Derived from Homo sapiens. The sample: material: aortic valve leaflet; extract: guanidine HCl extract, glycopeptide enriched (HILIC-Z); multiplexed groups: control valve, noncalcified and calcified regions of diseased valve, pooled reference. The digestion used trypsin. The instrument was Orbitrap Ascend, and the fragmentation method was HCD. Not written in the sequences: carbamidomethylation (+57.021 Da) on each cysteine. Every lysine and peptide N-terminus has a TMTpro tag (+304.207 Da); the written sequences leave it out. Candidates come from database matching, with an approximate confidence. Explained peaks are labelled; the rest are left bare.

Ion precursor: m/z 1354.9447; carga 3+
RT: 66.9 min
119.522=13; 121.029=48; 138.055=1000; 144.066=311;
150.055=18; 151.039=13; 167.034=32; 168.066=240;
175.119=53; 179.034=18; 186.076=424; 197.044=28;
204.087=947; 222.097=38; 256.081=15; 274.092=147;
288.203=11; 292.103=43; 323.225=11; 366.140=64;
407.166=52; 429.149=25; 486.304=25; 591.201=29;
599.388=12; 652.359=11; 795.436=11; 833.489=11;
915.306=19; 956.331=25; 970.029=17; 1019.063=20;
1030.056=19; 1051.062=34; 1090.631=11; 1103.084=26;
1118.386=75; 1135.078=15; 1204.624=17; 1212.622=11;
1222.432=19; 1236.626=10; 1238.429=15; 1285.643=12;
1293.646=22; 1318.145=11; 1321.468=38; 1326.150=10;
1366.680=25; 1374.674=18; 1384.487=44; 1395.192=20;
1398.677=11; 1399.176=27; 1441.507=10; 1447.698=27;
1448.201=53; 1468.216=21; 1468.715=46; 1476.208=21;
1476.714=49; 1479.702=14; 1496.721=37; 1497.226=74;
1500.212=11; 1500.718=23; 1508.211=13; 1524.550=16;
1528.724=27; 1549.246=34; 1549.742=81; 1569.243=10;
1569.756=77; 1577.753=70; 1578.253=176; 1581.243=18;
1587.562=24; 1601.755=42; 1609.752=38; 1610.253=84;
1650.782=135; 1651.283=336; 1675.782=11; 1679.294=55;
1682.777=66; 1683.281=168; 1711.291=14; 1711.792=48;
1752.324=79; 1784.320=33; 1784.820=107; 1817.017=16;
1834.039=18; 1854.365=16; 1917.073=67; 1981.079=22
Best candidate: unidentified
Measured neutral mass: 4061.812 Da